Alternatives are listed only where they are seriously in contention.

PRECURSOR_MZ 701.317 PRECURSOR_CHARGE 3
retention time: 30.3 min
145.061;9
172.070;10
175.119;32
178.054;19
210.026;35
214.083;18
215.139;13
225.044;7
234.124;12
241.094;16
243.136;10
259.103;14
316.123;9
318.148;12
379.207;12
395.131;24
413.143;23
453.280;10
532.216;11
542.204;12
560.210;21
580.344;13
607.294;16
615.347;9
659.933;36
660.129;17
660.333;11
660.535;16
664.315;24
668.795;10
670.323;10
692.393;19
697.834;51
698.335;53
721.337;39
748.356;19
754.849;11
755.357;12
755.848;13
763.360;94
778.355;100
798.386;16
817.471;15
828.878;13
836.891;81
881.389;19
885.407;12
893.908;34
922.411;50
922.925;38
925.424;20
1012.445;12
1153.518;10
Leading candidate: GGGSGNFMGR(me2)GGNFGGGGGNFGR
Posterior probability: 0.85
Alternative assignments: nothing close
Calculated monoisotopic mass: 2100.9297 Da | Intensity explained: 62% | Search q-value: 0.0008 | Measured neutral mass: 2100.929 Da
Annotation: 175.119 y1; 379.207 y3; 607.294 y6; 664.315 y7; 721.337 y8; 778.355 y9; 925.424 y10; 1153.518 y13; 697.834 y15 2+; 763.360 y16 2+; 836.891 y17 2+; 893.908 y18 2+; 922.411 y19 2+; 172.070 b3; 259.103 b4; 316.123 b5; 754.849 y16-NH3 2+; 885.407 y18-NH3 2+; 241.094 b4-H2O; 413.143 b6-NH3; 560.210 b7-NH3; 145.061 int GS; 698.335 y15 2+ M+1; 755.357 y16-NH3 2+ M+1

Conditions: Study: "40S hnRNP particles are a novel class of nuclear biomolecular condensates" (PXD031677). Organism(s): Homo sapiens. Protein cleavage by trypsin.